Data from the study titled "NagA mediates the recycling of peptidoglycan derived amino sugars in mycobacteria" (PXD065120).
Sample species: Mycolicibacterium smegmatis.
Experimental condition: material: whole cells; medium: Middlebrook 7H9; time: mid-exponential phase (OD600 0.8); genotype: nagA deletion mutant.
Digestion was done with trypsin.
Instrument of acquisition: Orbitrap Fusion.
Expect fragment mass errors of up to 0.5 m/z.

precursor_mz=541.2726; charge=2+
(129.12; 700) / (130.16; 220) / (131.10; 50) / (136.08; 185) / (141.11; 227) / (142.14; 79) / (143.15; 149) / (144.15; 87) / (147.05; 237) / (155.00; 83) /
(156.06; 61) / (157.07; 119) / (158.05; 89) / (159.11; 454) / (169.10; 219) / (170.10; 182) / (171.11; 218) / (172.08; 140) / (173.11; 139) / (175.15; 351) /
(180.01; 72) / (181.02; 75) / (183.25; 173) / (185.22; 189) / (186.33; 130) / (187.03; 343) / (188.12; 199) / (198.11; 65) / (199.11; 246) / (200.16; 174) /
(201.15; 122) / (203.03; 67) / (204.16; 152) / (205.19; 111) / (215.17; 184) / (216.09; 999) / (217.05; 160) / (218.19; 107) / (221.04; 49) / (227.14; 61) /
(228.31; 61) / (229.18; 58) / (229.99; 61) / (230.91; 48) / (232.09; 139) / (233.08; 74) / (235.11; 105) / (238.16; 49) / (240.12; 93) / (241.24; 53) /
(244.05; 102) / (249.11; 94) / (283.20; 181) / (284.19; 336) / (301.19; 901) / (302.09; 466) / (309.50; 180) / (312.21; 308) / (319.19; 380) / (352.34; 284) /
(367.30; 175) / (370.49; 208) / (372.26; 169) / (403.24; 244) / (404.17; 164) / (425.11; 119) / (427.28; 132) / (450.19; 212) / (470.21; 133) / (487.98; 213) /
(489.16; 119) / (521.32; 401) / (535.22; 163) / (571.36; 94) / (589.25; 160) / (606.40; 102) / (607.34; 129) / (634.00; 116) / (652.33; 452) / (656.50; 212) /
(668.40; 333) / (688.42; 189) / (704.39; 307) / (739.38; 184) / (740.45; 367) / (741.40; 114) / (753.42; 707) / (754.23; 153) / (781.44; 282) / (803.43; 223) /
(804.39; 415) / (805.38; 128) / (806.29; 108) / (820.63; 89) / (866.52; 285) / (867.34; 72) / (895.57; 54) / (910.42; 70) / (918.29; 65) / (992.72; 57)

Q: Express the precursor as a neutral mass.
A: Result 1080.531 Da; calc: (m/z − 1.00728) × 2.

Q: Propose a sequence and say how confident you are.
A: TNLTMAMTAK [0.99]

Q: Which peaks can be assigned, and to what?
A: 147.05 is y1; 218.19 is y2; 319.19 is y3; 450.19 is y4; 521.32 is y5; 652.33 is y6; 753.42 is y7; 866.52 is y8; 216.09 is b2; 129.12 is y1-H2O; 198.11 is b2-H2O; 199.11 is b2-NH3; 312.21 is b3-NH3; 301.19 is a3; 754.23 is y7+i; 867.34 is y8+i

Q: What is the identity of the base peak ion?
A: The peak at m/z 216.09 is b2: the first 2 residues (TN), charge 1+.

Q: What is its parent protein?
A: 4-aminobutyrate aminotransferase (gabT, I7FWM6), residues 164 to 173.

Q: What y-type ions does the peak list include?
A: y1, y2, y3, y4, y5, y6, y7 and y8.

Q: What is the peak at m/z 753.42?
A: The identity of the m/z 753.42 peak is y7: the last 7 residues (TMAMTAK), charge 1+.